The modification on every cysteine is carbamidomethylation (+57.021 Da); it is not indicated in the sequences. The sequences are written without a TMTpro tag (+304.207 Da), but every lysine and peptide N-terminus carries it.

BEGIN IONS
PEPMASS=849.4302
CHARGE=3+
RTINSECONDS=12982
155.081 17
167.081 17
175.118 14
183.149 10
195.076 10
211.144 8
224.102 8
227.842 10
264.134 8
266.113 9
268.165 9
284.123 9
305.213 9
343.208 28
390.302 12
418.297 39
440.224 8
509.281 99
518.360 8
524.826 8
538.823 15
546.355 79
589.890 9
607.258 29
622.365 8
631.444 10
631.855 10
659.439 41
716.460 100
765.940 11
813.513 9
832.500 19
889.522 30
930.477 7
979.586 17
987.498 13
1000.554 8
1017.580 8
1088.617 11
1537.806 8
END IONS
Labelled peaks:
716.460: b4
509.281: y5-H3PO4
546.355: b2
659.439: b3
418.297: b1
889.522: y9-H3PO4
607.258: y5
343.208: y3
832.500: y8-H3PO4
979.586: b7-H3PO4
155.081: int. GP
175.118: y1
987.498: y9
390.302: a1
1088.617: y11-H3PO4
631.444: a3
183.149: int. PL-CO
284.123: int. PGE
813.513: b5
268.165: int. IGP
305.213: cleaved tag
266.113: int. PGE-H2O
1017.580: y10-H3PO4
622.365: y6-H3PO4
211.144: int. PL
518.360: a2
930.477: y8
Shortlist:
#1 LQIGPPS[Phospho]PGEAQGPLLPS[Phospho]PAR (confidence 0.99)
Molecular formula: C101[13C]7H179N27[15N]2O37P2
Calculated mass: 2545.2667 Da
Mass error: +0.8 ppm
Matched intensity: 83%
Cleavages seen: 10 of 20
Organism: Homo sapiens

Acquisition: The sample analysed here came from Homo sapiens. Sample details: method: TMTpro 18-plex, Orbitrap HCD MS2. The digestion used trypsin. Note that fragmentation was by HCD.